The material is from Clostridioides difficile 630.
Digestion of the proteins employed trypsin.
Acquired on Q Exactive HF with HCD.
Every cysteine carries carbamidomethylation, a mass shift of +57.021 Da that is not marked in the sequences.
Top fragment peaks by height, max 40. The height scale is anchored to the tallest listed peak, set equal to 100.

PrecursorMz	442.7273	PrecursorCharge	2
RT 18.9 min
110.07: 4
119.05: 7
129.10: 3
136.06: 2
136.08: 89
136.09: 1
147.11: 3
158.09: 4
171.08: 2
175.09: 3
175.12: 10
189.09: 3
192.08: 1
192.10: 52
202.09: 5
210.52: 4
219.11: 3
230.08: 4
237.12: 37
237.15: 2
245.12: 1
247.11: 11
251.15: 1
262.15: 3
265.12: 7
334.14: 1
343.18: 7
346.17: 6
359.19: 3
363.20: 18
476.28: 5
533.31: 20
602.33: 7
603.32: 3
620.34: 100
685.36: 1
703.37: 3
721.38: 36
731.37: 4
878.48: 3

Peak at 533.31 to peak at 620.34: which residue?
Here the gap is 87.03, a match for serine (S) with its residue mass of 87.03.

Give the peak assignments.
136.08  imm Y
158.09  y1-NH3
171.08  int TS-H2O
175.12  y1
189.09  int TS
237.12  a2
245.12  y2-NH3
247.11  b2-H2O
262.15  y2
265.12  b2
334.14  b3-H2O
346.17  y3-NH3
359.19  int TSGI
363.20  y3
476.28  y4
533.31  y5
602.33  y6-H2O
603.32  y6-NH3
620.34  y6
703.37  y7-H2O
721.38  y7

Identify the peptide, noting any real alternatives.
YTSGITSR (confident, 99%)

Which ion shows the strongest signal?
That peak, m/z 620.34, is y6: the last 6 residues (SGITSR), charge 1+.

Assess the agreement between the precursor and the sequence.
+0.1 ppm, based on a calculated m/z of 442.7272.

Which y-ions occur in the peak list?
y1, y2, y3, y4, y5, y6 and y7.

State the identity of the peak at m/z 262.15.
m/z 262.15 = y2; the last 2 residues (SR), charge 1+.